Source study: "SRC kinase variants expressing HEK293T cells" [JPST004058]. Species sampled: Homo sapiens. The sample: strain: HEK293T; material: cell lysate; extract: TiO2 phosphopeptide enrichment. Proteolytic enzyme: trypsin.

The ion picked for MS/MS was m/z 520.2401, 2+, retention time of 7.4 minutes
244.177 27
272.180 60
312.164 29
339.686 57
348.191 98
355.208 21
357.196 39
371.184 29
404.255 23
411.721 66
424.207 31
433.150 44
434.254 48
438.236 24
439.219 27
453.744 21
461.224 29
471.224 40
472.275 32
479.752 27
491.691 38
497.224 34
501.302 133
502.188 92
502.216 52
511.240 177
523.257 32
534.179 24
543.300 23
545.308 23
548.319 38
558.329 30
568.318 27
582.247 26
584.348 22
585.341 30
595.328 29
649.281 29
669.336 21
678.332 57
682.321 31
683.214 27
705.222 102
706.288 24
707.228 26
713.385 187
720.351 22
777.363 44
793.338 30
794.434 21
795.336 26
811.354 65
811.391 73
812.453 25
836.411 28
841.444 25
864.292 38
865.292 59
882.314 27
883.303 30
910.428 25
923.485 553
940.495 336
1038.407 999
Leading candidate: EVET(ph)PEKK (99%)
Calculated monoisotopic mass: 1038.4635 Da | Error: +2.1 ppm | Matched intensity: 17% | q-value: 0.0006 | Residues the ladder does not order: E6-K8
Labelled peaks: y_3 = 404.255, y_4 = 501.302, y_5 = 682.321, y_6 = 811.354, y_7 = 910.428, y_5-H3PO4 = 584.348, y_6-H3PO4 = 713.385, y_6-H2O = 793.338, y_6-H3PO4^2 = 357.196, y_7-H3PO4 = 812.453, precursor-H2O^2 = 511.240